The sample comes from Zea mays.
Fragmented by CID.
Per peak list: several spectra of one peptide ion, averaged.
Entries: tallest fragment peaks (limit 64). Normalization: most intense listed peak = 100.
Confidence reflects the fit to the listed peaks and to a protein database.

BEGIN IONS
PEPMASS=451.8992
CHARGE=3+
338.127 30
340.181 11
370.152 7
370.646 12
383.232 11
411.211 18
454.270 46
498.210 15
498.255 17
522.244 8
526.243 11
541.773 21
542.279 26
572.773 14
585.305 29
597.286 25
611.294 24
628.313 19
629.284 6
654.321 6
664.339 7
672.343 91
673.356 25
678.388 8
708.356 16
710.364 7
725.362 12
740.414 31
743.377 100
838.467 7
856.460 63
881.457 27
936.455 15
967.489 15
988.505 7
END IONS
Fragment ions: 340.18 = internal PEI; 383.23 = y3; 411.21 = internal PEIA; 454.27 = y4; 498.21 = b5; 498.26 = internal PEIAS; 541.77 = y10^2; 542.28 = y10^2+i; 585.31 = y5; 597.29 = y11-H2O^2; 611.29 = b6; 629.28 = internal PEIASM; 654.32 = y6-H2O; 672.34 = y6; 673.36 = y6+i; 725.36 = y7-H2O; 743.38 = y7; 838.47 = y8-H2O; 856.46 = y8; 967.49 = y9-H2O
Candidates:
1. AAEPEIASMAVHK | very strong
Mods: none
Explained intensity: 72%